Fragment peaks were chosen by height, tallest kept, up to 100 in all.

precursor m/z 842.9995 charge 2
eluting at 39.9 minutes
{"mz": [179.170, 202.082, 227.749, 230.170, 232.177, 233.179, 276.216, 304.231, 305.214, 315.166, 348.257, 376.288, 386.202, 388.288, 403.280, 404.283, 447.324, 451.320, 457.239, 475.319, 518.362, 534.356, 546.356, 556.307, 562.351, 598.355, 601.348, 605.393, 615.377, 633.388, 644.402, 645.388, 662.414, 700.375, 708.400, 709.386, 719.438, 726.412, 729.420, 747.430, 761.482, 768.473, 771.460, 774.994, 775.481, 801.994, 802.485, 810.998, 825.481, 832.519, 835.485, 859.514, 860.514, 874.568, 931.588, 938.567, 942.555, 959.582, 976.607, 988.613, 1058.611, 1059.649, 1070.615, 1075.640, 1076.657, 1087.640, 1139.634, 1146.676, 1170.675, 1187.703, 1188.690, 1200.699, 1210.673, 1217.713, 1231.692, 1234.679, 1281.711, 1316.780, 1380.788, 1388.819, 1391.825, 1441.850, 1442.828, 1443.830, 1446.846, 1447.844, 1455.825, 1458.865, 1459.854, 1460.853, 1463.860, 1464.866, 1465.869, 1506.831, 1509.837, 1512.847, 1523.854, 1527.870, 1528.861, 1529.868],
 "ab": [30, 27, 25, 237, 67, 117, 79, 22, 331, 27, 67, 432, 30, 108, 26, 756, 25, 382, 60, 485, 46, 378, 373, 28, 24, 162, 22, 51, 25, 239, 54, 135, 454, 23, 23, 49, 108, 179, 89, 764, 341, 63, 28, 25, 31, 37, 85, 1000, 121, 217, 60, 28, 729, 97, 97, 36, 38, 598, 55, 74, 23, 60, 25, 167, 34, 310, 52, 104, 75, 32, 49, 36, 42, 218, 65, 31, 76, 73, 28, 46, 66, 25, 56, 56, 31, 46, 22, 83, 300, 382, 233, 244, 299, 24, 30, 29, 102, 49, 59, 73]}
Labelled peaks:
451.320,y1 +K(+304.21)
598.355,y2 +M(+15.99)
726.412,y3 +Q
825.481,y4 +V
938.567,y5 +I
1139.634,y7 +SN
1210.673,y8 +A
1281.711,y9 +A
404.283,b1 +(+304.21)-V
475.319,b2 +A
546.356,b3 +A
633.388,b4 +S
747.430,b5 +N
860.514,b6 +I
959.582,b7 +V
1087.640,b8 +Q
1234.679,b9 +M(+15.99)
534.356,y2-CH4SO
662.414,y3-CH4SO
708.400,y3-H2O
709.386,y3-NH3
761.482,y4-CH4SO
874.568,y5-CH4SO
988.613,y6-CH4SO
1075.640,y7-CH4SO
1146.676,y8-CH4SO
1217.713,y9-CH4SO
615.377,b4-H2O
729.420,b5-H2O
942.555,b7-NH3
1070.615,b8-NH3
1170.675,b9-CH4SO
376.288,a1
447.324,a2
518.362,a3
605.393,a4
719.438,a5
832.519,a6
931.588,a7
1059.649,a8
810.998,precursor-CH4SO^2
202.082,SN internal
315.166,SNI internal
386.202,ASNI internal
305.214,cleaved tag
Peptide candidates:
* (+304.21)-VAASNIVQM(+15.99)K(+304.21)	99%
PTMs: a TMTpro tag on the N-terminus, oxidation on M9 and a TMTpro tag on K10; Elemental formula: C61[13C]14H131N15[15N]4O21S; Error: +0.3 ppm; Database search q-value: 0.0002; From protein: Proteasome subunit beta type-2 (PSMB2, P49721); Location: 20-29; Organism: Homo sapiens; Order not fixed by the main ion series: none

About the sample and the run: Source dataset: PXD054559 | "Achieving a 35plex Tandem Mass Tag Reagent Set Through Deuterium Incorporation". The material is from Homo sapiens. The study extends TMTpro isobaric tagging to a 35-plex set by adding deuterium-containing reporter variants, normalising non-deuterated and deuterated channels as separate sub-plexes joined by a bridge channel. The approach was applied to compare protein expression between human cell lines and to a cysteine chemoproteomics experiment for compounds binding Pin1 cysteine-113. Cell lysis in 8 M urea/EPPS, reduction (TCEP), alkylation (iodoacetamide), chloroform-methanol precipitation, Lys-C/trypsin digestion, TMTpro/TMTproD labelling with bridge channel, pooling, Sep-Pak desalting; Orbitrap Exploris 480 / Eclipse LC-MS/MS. Proteolysis was carried out with trypsin. Ions fragmented via HCD.